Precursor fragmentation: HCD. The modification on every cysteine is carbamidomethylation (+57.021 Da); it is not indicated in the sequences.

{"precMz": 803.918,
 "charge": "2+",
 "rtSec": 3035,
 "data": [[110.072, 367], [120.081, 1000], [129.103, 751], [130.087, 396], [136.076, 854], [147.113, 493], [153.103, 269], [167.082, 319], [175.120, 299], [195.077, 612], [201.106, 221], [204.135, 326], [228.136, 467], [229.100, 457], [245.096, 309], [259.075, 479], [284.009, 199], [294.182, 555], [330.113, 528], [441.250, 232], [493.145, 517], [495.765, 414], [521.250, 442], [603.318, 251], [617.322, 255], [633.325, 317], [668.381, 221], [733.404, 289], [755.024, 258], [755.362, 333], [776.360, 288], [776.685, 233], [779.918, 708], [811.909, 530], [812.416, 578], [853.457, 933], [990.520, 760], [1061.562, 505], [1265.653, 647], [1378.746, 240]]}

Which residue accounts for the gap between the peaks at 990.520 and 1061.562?
A difference of 71.042 is observed; it matches alanine (A), residue mass 71.037.

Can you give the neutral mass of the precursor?
Applying (m/z − 1.00728) × 2 yields 1605.821 Da.

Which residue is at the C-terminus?
That is lysine (K).

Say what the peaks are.
immonium H 110.072, immonium F 120.081, y1-H2O+ 129.103, y1-NH3+ 130.087, y1+ 147.113, a2+ 201.106, int IN 228.136, b2+ 229.100, y2+ 294.182, y3+ 441.250, y8++ 495.765, b6+ 617.322, y11++ 633.325, y5+ 668.381, y7+ 853.457, y8+ 990.520, y9+ 1061.562, y11+ 1265.653, y12+ 1378.746

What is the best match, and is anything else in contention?
- PMIGFAHGQINFFK (99%)

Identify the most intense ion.
For m/z 120.081, the assignment is immonium F: the immonium ion of phenylalanine.

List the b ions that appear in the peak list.
b2 and b6.

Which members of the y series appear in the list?
y1, y2, y3, y5, y7, y8, y9, y11 and y12.